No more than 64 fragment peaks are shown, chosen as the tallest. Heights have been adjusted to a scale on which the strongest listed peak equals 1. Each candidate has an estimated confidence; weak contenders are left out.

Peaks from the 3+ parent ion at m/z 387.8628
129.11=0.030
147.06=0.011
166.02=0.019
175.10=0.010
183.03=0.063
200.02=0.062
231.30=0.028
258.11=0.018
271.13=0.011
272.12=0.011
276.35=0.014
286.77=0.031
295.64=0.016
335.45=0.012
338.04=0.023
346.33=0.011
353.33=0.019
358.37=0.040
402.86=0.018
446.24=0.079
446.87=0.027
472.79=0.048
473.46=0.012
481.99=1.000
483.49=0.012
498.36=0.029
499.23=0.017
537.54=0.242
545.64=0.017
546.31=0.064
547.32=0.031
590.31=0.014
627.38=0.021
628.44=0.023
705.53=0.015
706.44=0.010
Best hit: AQASVDEDKAK
Conf.: very strong, 99%
Modifications: none | Mass error: -0.7 ppm | Share of listed intensity explained: 54% | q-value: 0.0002 | Protein: Signal recognition particle protein (ffh, P37105) | Protein positions: 308-318 | Organism: Bacillus subtilis | Order taken from the database: A1-Q2, V5-E7, D8-K11
Peak identities: y9++ 481.99; y8++ 446.24; b4 358.37; y4++ 231.30

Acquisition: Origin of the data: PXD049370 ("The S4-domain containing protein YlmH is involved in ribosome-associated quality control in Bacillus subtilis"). The biological source of the sample is Bacillus subtilis subsp. subtilis str. 168. Conditions of this sample: strain: 168; material: cells; medium: LB; extract: anti-FLAG affinity pull-down, in-gel tryptic digest. enzyme=trypsin. The instrument in this experiment was Q Exactive Plus. Fragment tolerance: 0.5 m/z.